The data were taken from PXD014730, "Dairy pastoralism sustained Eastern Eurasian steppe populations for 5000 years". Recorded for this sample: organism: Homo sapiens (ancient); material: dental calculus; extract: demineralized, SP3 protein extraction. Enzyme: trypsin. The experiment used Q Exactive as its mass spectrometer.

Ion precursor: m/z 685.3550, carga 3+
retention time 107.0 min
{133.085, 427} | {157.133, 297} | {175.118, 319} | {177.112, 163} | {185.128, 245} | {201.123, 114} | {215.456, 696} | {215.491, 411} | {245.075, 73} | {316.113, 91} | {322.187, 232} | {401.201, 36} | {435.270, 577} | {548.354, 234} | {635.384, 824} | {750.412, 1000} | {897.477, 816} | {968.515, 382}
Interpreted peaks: {"175.118": "y1 +R", "322.187": "y2 +F", "435.270": "y3 +L", "548.354": "y4 +I", "635.384": "y5 +S", "750.412": "y6 +D", "897.477": "y7 +F", "968.515": "y8 +A", "185.128": "b2 +AL", "401.201": "b4 +TD", "157.133": "a2", "201.123": "internal LS", "245.075": "internal DE", "316.113": "internal ADE"}
Possible sequences:
#1 ALTDLGLSADEAFDSILFR	99%
Modified residues: none; Chemical formula: C92H144N22O31; Calculated monoisotopic mass: 2053.0368 Da; Precursor error: +3.1 ppm; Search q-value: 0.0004; Residues the ladder does not order: A1-L2, T3-D4, L5-E11